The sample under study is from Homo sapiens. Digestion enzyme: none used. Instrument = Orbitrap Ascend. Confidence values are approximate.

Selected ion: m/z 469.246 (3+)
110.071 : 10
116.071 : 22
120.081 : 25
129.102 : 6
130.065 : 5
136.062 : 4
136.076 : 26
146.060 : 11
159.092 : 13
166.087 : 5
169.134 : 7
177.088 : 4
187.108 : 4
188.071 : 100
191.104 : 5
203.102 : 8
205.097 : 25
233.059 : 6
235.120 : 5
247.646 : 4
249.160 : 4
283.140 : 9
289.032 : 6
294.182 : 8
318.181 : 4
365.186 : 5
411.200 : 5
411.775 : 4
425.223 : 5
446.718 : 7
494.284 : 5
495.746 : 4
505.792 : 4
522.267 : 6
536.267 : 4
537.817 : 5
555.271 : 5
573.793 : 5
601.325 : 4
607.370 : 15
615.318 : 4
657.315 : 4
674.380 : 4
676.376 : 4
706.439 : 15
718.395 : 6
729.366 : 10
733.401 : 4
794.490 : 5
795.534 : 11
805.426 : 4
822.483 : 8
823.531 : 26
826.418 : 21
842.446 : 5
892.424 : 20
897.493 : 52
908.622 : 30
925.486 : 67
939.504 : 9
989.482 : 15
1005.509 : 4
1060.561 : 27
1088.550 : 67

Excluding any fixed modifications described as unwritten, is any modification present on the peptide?
No.

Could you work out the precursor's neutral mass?
1404.716 Da, from (m/z − 1.00728) × 3.

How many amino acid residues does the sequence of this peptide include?
A total of 12 residues.

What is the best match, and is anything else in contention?
KARSGDNPVYIW
Estimated confidence: almost certain, 99%

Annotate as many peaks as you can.
205.097 y1
318.181 y2
615.318 b6
729.366 b7
365.186 b7++
826.418 b8
925.486 b9
1088.550 b10
601.325 b11++
536.267 b10-NH3++
897.493 a9
1060.561 a10
136.076 immonium Y
159.092 immonium W

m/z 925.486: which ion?
m/z 925.486 is labelled b9, which refers to the first 9 residues (KARSGDNPV), charge 1+.

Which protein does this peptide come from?
Lysophosphatidylserine lipase ABHD12 (ABHD12, Q8N2K0), residues 232 to 243.